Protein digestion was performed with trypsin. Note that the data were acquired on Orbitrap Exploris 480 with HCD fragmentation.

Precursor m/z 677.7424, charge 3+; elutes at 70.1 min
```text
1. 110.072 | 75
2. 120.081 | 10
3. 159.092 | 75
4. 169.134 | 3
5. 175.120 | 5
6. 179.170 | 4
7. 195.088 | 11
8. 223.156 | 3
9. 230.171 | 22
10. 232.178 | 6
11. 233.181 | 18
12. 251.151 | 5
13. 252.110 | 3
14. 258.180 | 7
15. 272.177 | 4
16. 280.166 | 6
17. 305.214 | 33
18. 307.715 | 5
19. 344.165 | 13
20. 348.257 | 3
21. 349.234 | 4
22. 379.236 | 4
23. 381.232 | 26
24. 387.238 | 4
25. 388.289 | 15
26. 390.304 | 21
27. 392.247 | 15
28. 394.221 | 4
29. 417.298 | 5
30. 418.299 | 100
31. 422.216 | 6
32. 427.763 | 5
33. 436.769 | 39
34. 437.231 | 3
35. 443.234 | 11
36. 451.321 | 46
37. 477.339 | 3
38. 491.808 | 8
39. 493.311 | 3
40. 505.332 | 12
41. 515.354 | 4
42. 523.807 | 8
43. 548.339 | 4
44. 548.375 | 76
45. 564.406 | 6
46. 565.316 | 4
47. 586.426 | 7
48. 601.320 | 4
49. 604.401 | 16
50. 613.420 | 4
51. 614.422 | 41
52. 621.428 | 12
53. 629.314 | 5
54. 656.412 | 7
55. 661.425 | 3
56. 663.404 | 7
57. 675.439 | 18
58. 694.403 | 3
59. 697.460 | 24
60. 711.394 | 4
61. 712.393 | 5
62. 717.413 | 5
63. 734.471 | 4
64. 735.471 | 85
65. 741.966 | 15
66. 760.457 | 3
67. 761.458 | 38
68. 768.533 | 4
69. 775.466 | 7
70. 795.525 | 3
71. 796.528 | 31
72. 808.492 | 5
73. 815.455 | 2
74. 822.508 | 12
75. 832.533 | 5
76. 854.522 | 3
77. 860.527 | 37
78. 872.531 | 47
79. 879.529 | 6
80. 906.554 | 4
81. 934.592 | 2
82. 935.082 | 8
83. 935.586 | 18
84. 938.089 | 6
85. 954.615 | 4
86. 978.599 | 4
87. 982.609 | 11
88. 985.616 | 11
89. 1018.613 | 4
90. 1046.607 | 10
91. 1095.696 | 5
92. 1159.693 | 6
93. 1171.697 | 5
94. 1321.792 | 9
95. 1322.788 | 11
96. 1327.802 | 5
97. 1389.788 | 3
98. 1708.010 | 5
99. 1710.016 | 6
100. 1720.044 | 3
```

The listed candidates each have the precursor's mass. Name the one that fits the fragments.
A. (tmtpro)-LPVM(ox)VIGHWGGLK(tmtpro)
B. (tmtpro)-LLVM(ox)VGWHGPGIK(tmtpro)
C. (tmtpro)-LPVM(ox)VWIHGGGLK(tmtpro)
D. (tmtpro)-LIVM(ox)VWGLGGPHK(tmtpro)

Answer: C
Looking at matched b and y ions, we get 9 for A, 4 for B, 16 for C and 2 for D.

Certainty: high
Annotated peaks: 110.072 [H immonium], 159.092 [W immonium], 195.088 [int(HG)], 223.156 [int(IH-CO)], 251.151 [int(IH)], 252.110 [int(HGG)], 305.214 [tag ion], 344.165 [int(PVM(ox))], 390.304 [a1], 418.299 [b1], 436.769 [y6++], 437.231 [int(WIH)], 443.234 [int(PVM(ox)V)], 451.321 [y1], 493.311 [y7++], 515.354 [b2], 564.406 [y2], 586.426 [a3], 604.401 [y3-NH3], 614.422 [b3], 621.428 [y3], 629.314 [int(PVM(ox)VW)], 656.412 [precursor-CH4SO+++], 661.425 [y4-NH3], 697.460 [b4-CH4SO], 735.471 [y5], 761.458 [b4], 796.528 [b5-CH4SO], 832.533 [a5], 860.527 [b5], 872.531 [y6], 982.609 [b6-CH4SO], 985.616 [y7], 1018.613 [a6], 1046.607 [b6], 1095.696 [b7-CH4SO], 1159.693 [b7], 1171.697 [y8]
Further peaks fit a co-eluting peptide: (tmtpro)-SIVAFLK(tmtpro)DPK(tmtpro), charge 3, m/z 677.43; its peaks: 505.332 [b2], 548.375 [y2], 663.404 [y3], 675.439 [b4], 822.508 [b5], 935.586 [b6]